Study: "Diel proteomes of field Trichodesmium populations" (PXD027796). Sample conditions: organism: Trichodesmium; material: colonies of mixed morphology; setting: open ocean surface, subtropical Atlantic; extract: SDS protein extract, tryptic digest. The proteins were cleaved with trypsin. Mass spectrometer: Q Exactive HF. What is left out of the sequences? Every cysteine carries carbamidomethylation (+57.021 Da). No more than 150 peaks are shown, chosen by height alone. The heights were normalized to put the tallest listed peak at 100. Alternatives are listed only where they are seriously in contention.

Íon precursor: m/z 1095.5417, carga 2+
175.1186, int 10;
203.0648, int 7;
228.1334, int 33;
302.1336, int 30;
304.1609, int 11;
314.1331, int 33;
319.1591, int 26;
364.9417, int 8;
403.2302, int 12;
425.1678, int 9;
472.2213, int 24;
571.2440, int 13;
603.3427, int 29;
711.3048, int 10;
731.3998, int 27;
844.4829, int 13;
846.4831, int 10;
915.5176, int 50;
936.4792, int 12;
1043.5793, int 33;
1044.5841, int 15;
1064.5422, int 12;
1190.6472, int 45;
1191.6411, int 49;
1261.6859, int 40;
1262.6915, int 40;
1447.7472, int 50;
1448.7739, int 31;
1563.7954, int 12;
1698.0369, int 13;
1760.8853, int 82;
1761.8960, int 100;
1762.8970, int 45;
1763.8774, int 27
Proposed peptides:
1. SDVQPTDWAFQALQSLVER (confident, 99%)
Chemical formula: C97H148N26O32
Error: -2.9 ppm
Intensity explained: 80%
Cleavages seen: 14 of 18
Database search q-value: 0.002
Neutral mass: 2189.069 Da
Order taken from the database: S1-D2, P5-D7, S15-L16
Ion assignments: 175.1186 [y1], 203.0648 [b2], 228.1334 [int. VQ], 302.1336 [b3], 304.1609 [y2], 314.1331 [int. PTD], 403.2302 [y3], 571.2440 [int. PTDWA], 603.3427 [y5], 731.3998 [y6], 844.4829 [y7], 915.5176 [y8], 1043.5793 [y9], 1044.5841 [y9 13C], 1190.6472 [y10], 1191.6411 [y10 13C], 1261.6859 [y11], 1262.6915 [y11 13C], 1447.7472 [y12], 1760.8853 [y15], 1761.8960 [y15 13C], 1762.8970 [y15 13C2]